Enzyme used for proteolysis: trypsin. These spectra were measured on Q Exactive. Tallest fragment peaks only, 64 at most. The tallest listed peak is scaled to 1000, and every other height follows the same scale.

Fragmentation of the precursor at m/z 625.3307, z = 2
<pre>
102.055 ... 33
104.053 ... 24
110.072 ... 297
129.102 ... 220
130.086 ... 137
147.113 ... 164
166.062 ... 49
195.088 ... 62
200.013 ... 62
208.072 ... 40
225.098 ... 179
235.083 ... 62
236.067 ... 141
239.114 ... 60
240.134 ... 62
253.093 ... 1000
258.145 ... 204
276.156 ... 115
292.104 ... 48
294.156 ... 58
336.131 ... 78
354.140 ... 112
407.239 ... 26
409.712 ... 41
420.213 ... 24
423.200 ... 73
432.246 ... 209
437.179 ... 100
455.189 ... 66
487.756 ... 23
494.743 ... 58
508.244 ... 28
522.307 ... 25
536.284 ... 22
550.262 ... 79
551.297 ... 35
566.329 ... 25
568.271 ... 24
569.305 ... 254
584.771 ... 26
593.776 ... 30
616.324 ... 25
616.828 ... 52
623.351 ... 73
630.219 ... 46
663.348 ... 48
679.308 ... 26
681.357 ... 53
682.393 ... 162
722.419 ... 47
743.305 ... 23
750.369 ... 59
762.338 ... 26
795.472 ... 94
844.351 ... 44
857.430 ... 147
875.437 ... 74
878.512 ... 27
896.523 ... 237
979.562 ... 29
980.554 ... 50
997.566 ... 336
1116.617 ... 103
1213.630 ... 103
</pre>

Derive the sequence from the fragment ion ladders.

Precursor (2+) at m/z 625.3307: neutral mass 1248.647 Da.

y ladder as read from the C-terminus, with water plus a proton (19.018) as the base:
y1 147.113: +128.095 = K
y2 276.156: +129.043 = E
y(n) 432.246: +156.090 = perhaps R, or G + V (order unknown)
y(n) 569.305: +137.059 = H
y(n) 682.393: +113.088 = L/I
y(n) 795.472: +113.079 = L/I
y(n) 896.523: +101.051 = T
y(n) 997.566: +101.043 = T
Gap between the last y ion and the whole peptide (MH+): 252.09 = perhaps D + H (order unknown)

b ladder as read from the N-terminus, with a proton (1.007) as the base:
b2 253.093: +252.086 = perhaps D + H (order unknown)
b3 354.140: +101.047 = T
b4 455.189: +101.049 = T
b5 568.271: +113.082 = L/I
b6 681.357: +113.086 = L/I
b8 875.437: +194.080 = perhaps G + H (order unknown)
Interval from the last b ion to the full peptide (MH+ less H2O): 356.21 = a gap that this step does not resolve

From b 875.437, y 432.246 and the neutral mass: 57.02 = G
From b 875.437, y 276.156 and the neutral mass: 99.07 = V

Combined: [gap 252.086]TTLLHGVEK. These steps give only the mass of each gap. L = Leu or Ile.

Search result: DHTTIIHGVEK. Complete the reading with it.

252.086: DH, 252.086 by calculation
Its calculated mass is 1248.646 Da, and the precursor gives 1248.647.

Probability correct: 99%
Ions assigned: imm E (102.06) | imm H (110.07) | y1-H2O (129.10) | y1-NH3 (130.09) | y1 (147.11) | internal-HG (195.09) | a2 (225.10) | b2-H2O (235.08) | internal-HT (239.11) | b2 (253.09) | y2-H2O (258.15) | y2 (276.16) | internal-HGV (294.16) | b3-H2O (336.13) | b3 (354.14) | internal-IHGV (407.24) | b7 2+ (409.71) | internal-HGVE (423.20) | y4 (432.25) | b4-H2O (437.18) | b4 (455.19) | b9 2+ (487.76) | b5-H2O (550.26) | y5-H2O (551.30) | b5 (568.27) | y5 (569.31) | prec-H2O 2+ (616.32) | b6-H2O (663.35) | b6 (681.36) | y6 (682.39) | y7 (795.47) | b8-H2O (857.43) | b8 (875.44) | y8-H2O (878.51) | y8 (896.52) | y9-H2O (979.56) | y9 (997.57) | y10-H2O (1116.62)
Apparently also in the isolation window: M(ox)DTHEITMEK [z=2] - y4 (508.24) | b5 (630.22) | b6 (743.31) | y6 (750.37) | b7 (844.35)